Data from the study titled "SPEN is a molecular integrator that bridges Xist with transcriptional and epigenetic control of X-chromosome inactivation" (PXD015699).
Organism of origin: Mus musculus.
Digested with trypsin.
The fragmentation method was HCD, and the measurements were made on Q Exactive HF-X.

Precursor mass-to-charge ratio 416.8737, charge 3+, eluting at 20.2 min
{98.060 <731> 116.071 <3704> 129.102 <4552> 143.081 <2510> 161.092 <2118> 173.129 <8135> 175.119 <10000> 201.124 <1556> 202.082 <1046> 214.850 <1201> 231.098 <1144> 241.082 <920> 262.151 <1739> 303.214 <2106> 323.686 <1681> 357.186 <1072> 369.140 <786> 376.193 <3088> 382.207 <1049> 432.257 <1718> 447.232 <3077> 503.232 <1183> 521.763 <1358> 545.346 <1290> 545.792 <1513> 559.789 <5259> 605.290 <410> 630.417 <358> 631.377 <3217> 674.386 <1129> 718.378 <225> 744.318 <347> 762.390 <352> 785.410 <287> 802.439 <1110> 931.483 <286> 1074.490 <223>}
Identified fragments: y1 +R 175.12, y2 +K 303.21, y3 +E 432.26, y4 +I 545.35, y5 +E 674.39, y6 +Q 802.44, y7 +E 931.48, b9 1074.49, y6-NH3 785.41, y8-H2O^2 521.76, a2 161.09
Peptide: STEEQEIEKR
Confidence: 99%
Alternative assignments: none close
Molecular formula: C50H85N15O22
Calculated mass: 1247.5994 Da
Share of listed intensity explained: 30%
Bond coverage: 7 of 9
Neutral mass: 1247.599 Da